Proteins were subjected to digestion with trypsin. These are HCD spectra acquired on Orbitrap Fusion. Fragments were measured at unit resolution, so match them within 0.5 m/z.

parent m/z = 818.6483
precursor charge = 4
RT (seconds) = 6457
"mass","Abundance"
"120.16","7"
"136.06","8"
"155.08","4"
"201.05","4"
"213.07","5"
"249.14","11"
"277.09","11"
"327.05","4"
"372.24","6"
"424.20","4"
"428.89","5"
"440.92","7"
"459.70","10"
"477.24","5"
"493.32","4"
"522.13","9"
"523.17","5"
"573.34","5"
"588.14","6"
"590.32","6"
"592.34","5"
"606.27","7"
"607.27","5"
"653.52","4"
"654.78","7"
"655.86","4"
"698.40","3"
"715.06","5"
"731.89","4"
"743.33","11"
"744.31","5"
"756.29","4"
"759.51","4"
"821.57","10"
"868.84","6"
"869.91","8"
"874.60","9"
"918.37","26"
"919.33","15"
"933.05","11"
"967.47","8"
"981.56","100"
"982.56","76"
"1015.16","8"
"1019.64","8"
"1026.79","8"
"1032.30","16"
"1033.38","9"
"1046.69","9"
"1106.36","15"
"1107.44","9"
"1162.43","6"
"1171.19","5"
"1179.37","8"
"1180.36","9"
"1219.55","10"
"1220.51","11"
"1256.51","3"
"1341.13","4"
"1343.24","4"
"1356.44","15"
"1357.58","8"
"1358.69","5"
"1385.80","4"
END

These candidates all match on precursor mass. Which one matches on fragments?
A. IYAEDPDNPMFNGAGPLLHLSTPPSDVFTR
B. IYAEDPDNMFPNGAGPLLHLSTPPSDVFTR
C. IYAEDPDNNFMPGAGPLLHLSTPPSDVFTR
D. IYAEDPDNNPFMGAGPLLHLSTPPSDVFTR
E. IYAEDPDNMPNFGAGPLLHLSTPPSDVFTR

Candidate C. Matches (b and y ions) = 16 for A, 15 for B, 21 for C, 17 for D and 15 for E.

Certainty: 0.99
Peak annotations:
120.16 → F immonium
136.06 → Y immonium
249.14 → a2
277.09 → b2
459.70 → y8++ or b8++
477.24 → b4
522.13 → y4
592.34 → b5
654.78 → y19+++
698.40 → y20+++
821.57 → y7
868.84 → y16++
918.37 → y8 or b8
933.05 → y18++
981.56 → y19++
1015.16 → b9-NH3
1019.64 → y9
1026.79 → b19++
1032.30 → b9
1033.38 → b9 isotope
1106.36 → y10
1107.44 → y10 isotope
1162.43 → b10-NH3
1179.37 → b10
1219.55 → y11
1356.44 → y12
1357.58 → y12 isotope